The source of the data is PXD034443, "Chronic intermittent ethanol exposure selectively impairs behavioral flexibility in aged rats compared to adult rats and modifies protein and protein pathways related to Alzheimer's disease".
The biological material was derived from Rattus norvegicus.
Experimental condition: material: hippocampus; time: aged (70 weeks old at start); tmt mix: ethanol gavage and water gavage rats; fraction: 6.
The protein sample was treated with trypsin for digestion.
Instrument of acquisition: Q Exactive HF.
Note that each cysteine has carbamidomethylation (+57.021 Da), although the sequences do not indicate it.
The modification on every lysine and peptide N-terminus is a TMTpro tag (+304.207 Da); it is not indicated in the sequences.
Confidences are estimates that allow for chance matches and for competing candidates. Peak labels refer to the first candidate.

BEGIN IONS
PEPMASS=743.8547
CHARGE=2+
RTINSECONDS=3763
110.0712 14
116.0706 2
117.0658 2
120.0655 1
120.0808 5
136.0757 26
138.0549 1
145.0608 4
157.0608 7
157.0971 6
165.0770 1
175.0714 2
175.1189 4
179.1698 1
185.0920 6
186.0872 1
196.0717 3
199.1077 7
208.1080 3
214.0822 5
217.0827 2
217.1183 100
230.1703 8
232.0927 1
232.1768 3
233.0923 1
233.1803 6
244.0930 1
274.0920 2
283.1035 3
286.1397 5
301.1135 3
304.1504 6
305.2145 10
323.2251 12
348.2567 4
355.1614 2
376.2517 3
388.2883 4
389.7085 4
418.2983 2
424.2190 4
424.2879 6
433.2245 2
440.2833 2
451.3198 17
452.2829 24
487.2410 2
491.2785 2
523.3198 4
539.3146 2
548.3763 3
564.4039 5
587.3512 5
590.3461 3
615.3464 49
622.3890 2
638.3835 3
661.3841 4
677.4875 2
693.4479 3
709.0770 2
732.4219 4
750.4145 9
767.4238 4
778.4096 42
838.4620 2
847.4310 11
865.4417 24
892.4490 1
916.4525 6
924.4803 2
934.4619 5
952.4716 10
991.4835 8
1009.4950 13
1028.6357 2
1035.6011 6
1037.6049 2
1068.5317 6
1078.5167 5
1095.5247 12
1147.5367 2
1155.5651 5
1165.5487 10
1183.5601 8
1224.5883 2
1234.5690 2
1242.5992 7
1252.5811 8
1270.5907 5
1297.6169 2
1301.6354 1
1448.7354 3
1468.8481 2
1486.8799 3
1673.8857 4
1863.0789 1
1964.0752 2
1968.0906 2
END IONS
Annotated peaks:
m/z 117.0658: int. SG-28
m/z 120.0655: y1
m/z 120.0808: F immonium
m/z 136.0757: Y immonium
m/z 145.0608: int. SG
m/z 157.0608: int. SS-18
m/z 157.0971: int. SP-28
m/z 175.0714: int. SS
m/z 185.0920: int. SP
m/z 199.1077: y2-18
m/z 214.0822: int. SSG-18
m/z 217.1183: y2
m/z 232.0927: int. SSG
m/z 286.1397: y3-18
m/z 304.1504: y3
m/z 305.2145: tag ion
m/z 424.2879: a1
m/z 452.2829: b1
m/z 587.3512: a2
m/z 615.3464: b2
m/z 750.4145: a3
m/z 778.4096: b3
m/z 847.4310: b4-18
m/z 865.4417: b4
m/z 924.4803: a5
m/z 934.4619: b5-18
m/z 952.4716: b5
m/z 991.4835: b6-18
m/z 1009.4950: b6
m/z 1078.5167: b7-18
m/z 1155.5651: a8
m/z 1165.5487: b8-18
m/z 1183.5601: b8
m/z 1242.5992: a9
m/z 1252.5811: b9-18
m/z 1270.5907: b9
Candidates, best first:
- FYYSSGSSSPT: 99%
Modifications: only the fixed ones | Elemental formula: C61[13C]7H96N12[15N]2O23 | Precursor mass error: +0.0 ppm | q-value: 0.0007 | Taxon: Rattus norvegicus | Observed mass: 1485.695 Da | Peptide ends: one end was not made by the enzyme